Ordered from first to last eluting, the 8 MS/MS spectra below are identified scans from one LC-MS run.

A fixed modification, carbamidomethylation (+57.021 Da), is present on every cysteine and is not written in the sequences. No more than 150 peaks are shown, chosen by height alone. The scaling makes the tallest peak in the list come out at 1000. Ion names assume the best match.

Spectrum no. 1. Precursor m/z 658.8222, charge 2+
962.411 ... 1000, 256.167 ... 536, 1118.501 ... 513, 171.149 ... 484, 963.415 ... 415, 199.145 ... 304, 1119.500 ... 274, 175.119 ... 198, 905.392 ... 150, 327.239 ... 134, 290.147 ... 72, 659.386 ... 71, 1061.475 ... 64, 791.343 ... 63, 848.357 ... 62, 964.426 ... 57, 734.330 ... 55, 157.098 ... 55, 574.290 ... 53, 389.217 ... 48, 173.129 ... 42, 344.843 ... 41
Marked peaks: 175.119 (y1 +R) | 290.147 (y2 +D) | 389.217 (y3 +V) | 574.290 (y5 +NA) | 734.330 (y6 +C) | 791.343 (y7 +G) | 848.357 (y8 +G) | 905.392 (y9 +G) | 962.411 (y10 +G) | 1061.475 (y11 +V) | 1118.501 (y12 +G) | 199.145 (b2 +VV) | 256.167 (b3 +G) | 171.149 (a2) | 157.098 (int(VG)) | 963.415 (y10 isotope) | 964.426 (y10 2nd isotope) | 1119.500 (y12 isotope)
Proposed sequence: VVGVGGGGCNAVDR
Posterior probability: 99%
Also possible: -
Matched intensity: 94%

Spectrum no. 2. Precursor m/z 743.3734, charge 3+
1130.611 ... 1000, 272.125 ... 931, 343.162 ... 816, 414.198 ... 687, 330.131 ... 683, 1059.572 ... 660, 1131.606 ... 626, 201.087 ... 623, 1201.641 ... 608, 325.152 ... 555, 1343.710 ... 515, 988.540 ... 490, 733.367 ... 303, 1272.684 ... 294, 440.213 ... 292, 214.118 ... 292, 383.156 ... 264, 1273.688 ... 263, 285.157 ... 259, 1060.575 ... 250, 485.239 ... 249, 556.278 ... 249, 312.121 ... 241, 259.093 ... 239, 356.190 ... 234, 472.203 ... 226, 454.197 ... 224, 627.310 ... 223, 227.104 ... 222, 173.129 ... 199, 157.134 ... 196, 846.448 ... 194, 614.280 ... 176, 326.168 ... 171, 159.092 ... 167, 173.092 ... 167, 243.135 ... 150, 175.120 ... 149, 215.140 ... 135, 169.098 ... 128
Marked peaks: 733.367 (y6) | 846.448 (y7 +L) | 988.540 (y9 +AA) | 1059.572 (y10 +A) | 1130.611 (y11 +A) | 1201.641 (y12 +A) | 1272.684 (y13 +A) | 1343.710 (y14 +A) | 272.125 (b3 +AAE) | 472.203 (b5 +EA) | 614.280 (b7 +AA) | 383.156 (b4-H2O) | 454.197 (b5-H2O) | 173.092 (int(AE-CO)) | 201.087 (int(AE)) | 214.118 (int(AAA)) | 259.093 (int(EE)) | 285.157 (int(AAAA)) | 312.121 (int(AEE-H2O)) | 330.131 (int(AEE)) | 343.162 (int(EAAA)) | 1060.575 (y10 isotope) | 1131.606 (y11 isotope) | 1273.688 (y13 isotope)
Proposed sequence: AAEEAAAAEAAAAAAAALAEEEKK
Posterior probability: 90%
Also possible: -
Matched intensity: 72%
Protein: Uncharacterized protein (THAPSDRAFT_976, B8BSZ5)

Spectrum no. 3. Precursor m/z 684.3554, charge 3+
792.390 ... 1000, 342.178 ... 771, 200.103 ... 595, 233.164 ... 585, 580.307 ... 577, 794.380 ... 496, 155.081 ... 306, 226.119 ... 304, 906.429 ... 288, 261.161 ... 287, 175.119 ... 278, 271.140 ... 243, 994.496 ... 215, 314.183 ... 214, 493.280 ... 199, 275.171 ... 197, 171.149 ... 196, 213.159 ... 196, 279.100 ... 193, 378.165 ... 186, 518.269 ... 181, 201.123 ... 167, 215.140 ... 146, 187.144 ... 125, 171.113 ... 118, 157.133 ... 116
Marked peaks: 275.171 (y3 +GAK) | 493.280 (y5 +FA) | 580.307 (y6 +S) | 792.390 (y8 +PD) | 906.429 (y9 +N) | 200.103 (b3 +GAA) | 271.140 (b4 +A) | 342.178 (b5 +A) | 201.123 (y2-NH3) | 314.183 (a5) | 187.144 (int(IT-CO)) | 213.159 (int(IV)) | 215.140 (int(IT)) | 378.165 (int(VYD))
Proposed sequence: GAAAAIVVYDITNPDSFAGAK
Posterior probability: 90%
Also possible: -
Matched intensity: 60%
Protein: Canine-like rab-type small G protein (THAPSDRAFT_261381, B8BUG2)

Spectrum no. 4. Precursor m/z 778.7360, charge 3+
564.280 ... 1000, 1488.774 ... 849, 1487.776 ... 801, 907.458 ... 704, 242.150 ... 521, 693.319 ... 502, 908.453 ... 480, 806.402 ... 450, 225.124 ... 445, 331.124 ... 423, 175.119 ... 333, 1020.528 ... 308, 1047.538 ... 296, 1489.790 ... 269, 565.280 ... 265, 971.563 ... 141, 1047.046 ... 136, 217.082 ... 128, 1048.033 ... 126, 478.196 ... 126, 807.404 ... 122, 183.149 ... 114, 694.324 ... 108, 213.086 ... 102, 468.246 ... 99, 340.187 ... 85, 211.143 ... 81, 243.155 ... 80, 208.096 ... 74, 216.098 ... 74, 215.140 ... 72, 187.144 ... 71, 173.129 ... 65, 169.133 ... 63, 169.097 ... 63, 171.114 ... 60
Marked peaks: 175.119 (y1 +R) | 564.280 (y4 +PYE) | 693.319 (y5 +E) | 806.402 (y6 +L) | 907.458 (y7 +T) | 1020.528 (y8 +L) | 1487.776 (y12) | 1047.046 (y17^2) | 242.150 (b2 +LQ) | 225.124 (b2-NH3) | 183.149 (int(PL-CO)) | 187.144 (int(LT-CO)) | 211.143 (int(PL)) | 215.140 (int(LT)) | 216.098 (int(QS)) | 217.082 (int(SE)) | 331.124 (int(SEN)) | 340.187 (int(PLE)) | 468.246 (int(PLEQ)) | 478.196 (int(SENF)) | 243.155 (b2 isotope) | 565.280 (y4 isotope) | 694.324 (y5 isotope) | 807.404 (y6 isotope) | 1488.774 (y12 isotope) | 1489.790 (y12 2nd isotope)
Proposed sequence: LQSENFKPLEQLTLEPYER
Posterior probability: 90%
Also possible: -
Matched intensity: 85%

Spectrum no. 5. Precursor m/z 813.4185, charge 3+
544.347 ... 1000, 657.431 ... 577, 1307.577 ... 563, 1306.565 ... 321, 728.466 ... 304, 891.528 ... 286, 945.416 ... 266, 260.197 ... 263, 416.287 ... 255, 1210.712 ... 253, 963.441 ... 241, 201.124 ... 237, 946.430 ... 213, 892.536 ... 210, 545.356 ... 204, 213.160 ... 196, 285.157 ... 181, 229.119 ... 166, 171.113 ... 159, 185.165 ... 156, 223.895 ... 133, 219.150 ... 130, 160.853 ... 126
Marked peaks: 260.197 (y2 +IK) | 416.287 (y4 +GV) | 544.347 (y6 +GA) | 657.431 (y7 +I) | 728.466 (y8 +A) | 891.528 (y9 +Y) | 963.441 (b10) | 1306.565 (b13 +VED) | 945.416 (b10-H2O) | 219.150 (a2) | 171.113 (int(IG)) | 185.165 (int(VI-CO)) | 201.124 (int(VE-CO)) | 213.160 (int(VI)) | 229.119 (int(VE)) | 285.157 (int(GAGV)) | 892.536 (y9 isotope)
Proposed sequence: FVFHGGSGSSVEDIQYAIGAGVIK
Posterior probability: 90%
Also possible: -
Matched intensity: 77%
Protein: fructose-bisphosphate aldolase (THAPSDRAFT_270396, B8C0L7)

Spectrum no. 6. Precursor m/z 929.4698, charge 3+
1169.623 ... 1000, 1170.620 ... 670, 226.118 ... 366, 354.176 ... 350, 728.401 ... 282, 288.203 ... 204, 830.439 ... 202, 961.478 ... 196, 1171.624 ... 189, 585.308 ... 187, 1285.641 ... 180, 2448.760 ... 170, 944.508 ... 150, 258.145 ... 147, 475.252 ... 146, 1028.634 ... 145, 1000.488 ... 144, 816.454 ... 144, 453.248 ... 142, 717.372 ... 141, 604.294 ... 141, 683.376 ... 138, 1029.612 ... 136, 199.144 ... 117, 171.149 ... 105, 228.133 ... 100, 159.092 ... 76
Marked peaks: 475.252 (y4) | 604.294 (y5 +E) | 717.372 (y6 +L) | 816.454 (y7 +V) | 944.508 (y8 +Q) | 1169.623 (y10 +PQ) | 585.308 (y10^2) | 199.144 (b2 +VV) | 683.376 (b7) | 830.439 (b8 +F) | 961.478 (b9 +M) | 258.145 (y2-H2O) | 1285.641 (y23-H2O^2) | 171.149 (a2) | 226.118 (int(PQ)) | 228.133 (int(NL)) | 354.176 (int(PQQ)) | 453.248 (int(PQQV)) | 1170.620 (y10 isotope) | 1171.624 (y10 2nd isotope)
Proposed sequence: VVGDLAQFMVSQNLDPQQVLEQAEK
Posterior probability: 90%
Also possible: -
Matched intensity: 81%
Protein: Pyruvate carboxylase (THAPSDRAFT_269908, B8CE42)

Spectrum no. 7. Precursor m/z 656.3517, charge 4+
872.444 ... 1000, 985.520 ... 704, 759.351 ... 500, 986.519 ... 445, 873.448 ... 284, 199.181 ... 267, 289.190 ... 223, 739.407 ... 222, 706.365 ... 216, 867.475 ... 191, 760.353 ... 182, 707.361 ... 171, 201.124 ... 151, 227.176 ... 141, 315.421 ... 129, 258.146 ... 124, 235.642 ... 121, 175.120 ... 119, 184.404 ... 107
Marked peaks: 289.190 (y3 +AAK) | 739.407 (y7) | 867.475 (y8 +Q) | 706.365 (y14^2) | 258.146 (b2 +KE) | 759.351 (b7) | 872.444 (b8 +L) | 985.520 (b9 +I) | 201.124 (y2-NH3) | 199.181 (int(LI-CO)) | 227.176 (int(LI)) | 760.353 (b7 isotope) | 873.448 (b8 isotope) | 986.519 (b9 isotope)
Proposed sequence: KESADLDLIIIATGSEVQHALEAAK
Posterior probability: 90%
Also possible: -
Matched intensity: 88%
Protein: Transketolase (TKT2, B8BTR4)

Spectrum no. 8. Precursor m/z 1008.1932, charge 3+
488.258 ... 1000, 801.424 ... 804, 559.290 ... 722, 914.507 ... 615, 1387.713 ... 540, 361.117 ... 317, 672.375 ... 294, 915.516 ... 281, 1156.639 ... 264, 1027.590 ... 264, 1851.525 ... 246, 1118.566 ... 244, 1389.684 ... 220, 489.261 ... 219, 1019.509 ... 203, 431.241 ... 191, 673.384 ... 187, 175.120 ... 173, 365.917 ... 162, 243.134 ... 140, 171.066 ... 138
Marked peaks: 175.120 (y1 +R) | 431.241 (y4 +NAA) | 488.258 (y5 +G) | 559.290 (y6 +A) | 672.375 (y7 +L) | 801.424 (y8 +E) | 914.507 (y9 +L) | 1027.590 (y10 +I) | 1156.639 (y11 +E) | 1387.713 (y13 +CA) | 243.134 (int(LE)) | 361.117 (int(CAE)) | 489.261 (y5 isotope) | 673.384 (y7 isotope) | 915.516 (y9 isotope)
Proposed sequence: M[Oxidation]GAGAPVYLAAVLEYLCAEILELAGNAAR
Posterior probability: 90%
Also possible: -
Matched intensity: 83%

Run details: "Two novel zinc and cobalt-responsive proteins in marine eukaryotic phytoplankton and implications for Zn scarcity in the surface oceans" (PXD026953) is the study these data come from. The study asks how marine diatoms respond at the proteome level to scarce zinc and cobalt, and identifies two Zn/Co responsive proteins (ZCRP-A and ZCRP-B). In this dataset, Thalassiosira pseudonana cultures grown with added zinc (no cobalt) or with a range of added cobalt (no zinc) were analysed by label-free global proteomics. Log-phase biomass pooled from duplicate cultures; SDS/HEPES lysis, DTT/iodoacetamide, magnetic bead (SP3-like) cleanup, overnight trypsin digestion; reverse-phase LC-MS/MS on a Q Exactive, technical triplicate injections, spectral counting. Experimental condition: organism: Thalassiosira pseudonana; strain: CCMP1335; material: whole cells; treatment: cobalt added (no zinc); time: log phase; medium: EDTA-buffered trace metal seawater medium. enzyme=trypsin. Instrument = Q Exactive.